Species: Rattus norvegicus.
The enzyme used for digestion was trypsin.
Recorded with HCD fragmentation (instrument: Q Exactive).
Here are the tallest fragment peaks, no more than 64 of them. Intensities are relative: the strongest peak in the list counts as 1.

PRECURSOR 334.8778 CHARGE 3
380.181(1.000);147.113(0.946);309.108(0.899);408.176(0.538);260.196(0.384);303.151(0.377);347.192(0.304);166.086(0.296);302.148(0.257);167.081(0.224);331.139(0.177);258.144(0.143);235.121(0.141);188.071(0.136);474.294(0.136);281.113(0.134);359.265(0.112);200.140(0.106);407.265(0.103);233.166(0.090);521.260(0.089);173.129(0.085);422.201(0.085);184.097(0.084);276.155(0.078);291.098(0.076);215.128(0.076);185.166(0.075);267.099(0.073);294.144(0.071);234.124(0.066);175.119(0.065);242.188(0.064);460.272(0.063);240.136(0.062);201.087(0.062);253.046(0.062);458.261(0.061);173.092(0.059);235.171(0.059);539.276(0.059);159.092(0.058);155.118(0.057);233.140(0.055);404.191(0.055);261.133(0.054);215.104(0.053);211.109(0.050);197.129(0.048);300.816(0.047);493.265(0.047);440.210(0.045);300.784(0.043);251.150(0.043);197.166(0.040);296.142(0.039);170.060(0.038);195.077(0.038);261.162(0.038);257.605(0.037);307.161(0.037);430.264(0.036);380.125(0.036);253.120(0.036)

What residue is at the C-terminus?
Lysine [K].

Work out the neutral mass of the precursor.
It comes to 1001.612 Da, via (m/z − 1.00728) × 3.

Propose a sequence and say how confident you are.
IKLTSIAEK [0.98]

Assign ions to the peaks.
mz,ion
147.113,y1
242.188,b2
258.144,y2-H2O
276.155,y2
347.192,y3
460.272,y4

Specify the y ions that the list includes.
y1, y2, y3 and y4.

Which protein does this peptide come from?
Histidine ammonia-lyase (Hal, P21213), residues 136 to 144.